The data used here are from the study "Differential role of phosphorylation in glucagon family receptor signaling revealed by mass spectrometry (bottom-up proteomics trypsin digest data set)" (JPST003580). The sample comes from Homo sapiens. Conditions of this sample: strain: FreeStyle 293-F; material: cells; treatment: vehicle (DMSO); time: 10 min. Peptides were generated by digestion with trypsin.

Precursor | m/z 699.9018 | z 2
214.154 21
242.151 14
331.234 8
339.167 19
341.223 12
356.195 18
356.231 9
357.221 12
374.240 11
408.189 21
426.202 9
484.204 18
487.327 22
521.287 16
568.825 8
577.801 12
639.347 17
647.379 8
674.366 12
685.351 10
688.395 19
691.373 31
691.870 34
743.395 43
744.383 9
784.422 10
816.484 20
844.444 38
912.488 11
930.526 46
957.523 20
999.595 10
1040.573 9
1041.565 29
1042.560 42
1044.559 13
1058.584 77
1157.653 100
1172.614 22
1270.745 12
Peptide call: [+57.0215]-ALVQNDTLLQVK (confidence 80%)
Neutral mass: 1397.789 Da
Ion assignments: a2+ at 214.154, b2+ at 242.151, b3+ at 341.223, y3-H2O+ at 356.231, y3+ at 374.240, y4+ at 487.327, y9-NH3++ at 521.287, y7+ at 816.484, b8+ at 912.488, y8+ at 930.526, y9-H2O+ at 1040.573, y9-NH3+ at 1041.565, y9+ at 1058.584, y10+ at 1157.653, y11+ at 1270.745